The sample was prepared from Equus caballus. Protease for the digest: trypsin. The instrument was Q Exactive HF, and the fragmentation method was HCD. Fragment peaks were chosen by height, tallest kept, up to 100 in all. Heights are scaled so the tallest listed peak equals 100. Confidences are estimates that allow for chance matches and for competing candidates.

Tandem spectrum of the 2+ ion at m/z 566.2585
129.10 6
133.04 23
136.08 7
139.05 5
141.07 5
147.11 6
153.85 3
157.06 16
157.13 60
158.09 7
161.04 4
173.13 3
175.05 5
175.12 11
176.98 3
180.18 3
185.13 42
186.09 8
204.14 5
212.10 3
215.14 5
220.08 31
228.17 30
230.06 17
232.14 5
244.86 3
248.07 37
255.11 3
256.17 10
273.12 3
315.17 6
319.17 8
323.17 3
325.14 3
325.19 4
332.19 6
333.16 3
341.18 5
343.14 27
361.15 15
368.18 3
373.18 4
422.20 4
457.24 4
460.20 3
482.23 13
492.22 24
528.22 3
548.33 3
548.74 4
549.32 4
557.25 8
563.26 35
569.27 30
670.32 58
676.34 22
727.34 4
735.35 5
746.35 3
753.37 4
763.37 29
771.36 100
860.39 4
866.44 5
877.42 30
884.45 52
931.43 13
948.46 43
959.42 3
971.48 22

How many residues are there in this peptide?
It contains 10 residues.

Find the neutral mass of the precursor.
1130.502 Da, obtained as 2 × (m/z − 1.00728).

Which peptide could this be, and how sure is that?
#1 C[Carbamidomethyl]SLTTSYSGR (99%)

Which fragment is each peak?
y1	175.12
y2	232.14
y3	319.17
y5	569.27
y6	670.32
y7	771.36
y8	884.45
y9	971.48
b2	248.07
b3	361.15
y1-NH3	158.09
y8-H2O	866.44
b2-H2O	230.06
b3-H2O	343.14
a1	133.04
a2	220.08
a3	333.16
precursor-H2O++	557.25
int(LT)	215.14
imm. Y	136.08

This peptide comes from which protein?
Fibronectin type-II domain-containing protein (A0A3Q2I063), residues 80 to 89 (not unique: other genes encoding it, 3).